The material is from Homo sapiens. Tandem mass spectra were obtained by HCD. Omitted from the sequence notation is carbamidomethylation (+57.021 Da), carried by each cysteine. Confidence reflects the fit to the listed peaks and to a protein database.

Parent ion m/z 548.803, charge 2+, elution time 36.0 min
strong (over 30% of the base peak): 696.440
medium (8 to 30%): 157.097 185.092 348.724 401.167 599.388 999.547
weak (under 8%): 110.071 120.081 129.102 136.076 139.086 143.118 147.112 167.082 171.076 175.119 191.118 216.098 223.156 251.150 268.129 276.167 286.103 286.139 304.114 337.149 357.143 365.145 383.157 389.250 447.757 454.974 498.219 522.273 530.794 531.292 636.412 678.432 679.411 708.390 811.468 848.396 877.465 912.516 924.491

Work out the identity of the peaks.
696.440 = y6, 401.167 = b4, 185.092 = b2, 348.724 = y6++, 999.547 = y9, 157.097 = a2, 599.388 = y5, 912.516 = y8, 268.129 = b3-H2O, 167.082 = b2-H2O, 383.157 = b4-H2O, 811.468 = y7, 175.119 = y1, 679.411 = y6-NH3, 447.757 = y8-H2O++, 286.139 = b3, 389.250 = y3, 678.432 = y6-H2O, 286.103 = internal STD-H2O, 498.219 = b5, 304.114 = internal STD, 276.167 = y2

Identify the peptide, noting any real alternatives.
PSTDPPLLTR
Match probability: 99%

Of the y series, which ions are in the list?
y1, y2, y3, y5, y6, y7, y8 and y9.

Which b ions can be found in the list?
b2, b3, b4 and b5.